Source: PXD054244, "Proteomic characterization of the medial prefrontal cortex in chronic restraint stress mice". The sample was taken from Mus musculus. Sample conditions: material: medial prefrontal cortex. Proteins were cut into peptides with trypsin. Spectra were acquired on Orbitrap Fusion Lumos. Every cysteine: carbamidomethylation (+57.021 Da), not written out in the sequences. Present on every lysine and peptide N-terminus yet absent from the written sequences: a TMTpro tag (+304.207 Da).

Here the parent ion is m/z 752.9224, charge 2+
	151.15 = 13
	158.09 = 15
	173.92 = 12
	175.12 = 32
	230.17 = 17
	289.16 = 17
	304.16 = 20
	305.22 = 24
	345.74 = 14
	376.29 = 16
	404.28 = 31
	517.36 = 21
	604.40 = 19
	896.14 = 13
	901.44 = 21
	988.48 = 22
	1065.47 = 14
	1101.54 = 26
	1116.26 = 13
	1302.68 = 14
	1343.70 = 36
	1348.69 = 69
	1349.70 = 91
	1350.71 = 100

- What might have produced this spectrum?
  1. VLSPSGQVEER (prob. 99%)

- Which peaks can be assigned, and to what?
  - y1 +R, 175.12
- y2 +E, 304.16
- y8, 901.44
- y9 +S, 988.48
- y10 +L, 1101.54
- b1 +V, 404.28
- b2 +L, 517.36
- b3 +S, 604.40
- y1-NH3, 158.09
- a1, 376.29
- whole tag, 305.22

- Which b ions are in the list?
  b1, b2 and b3.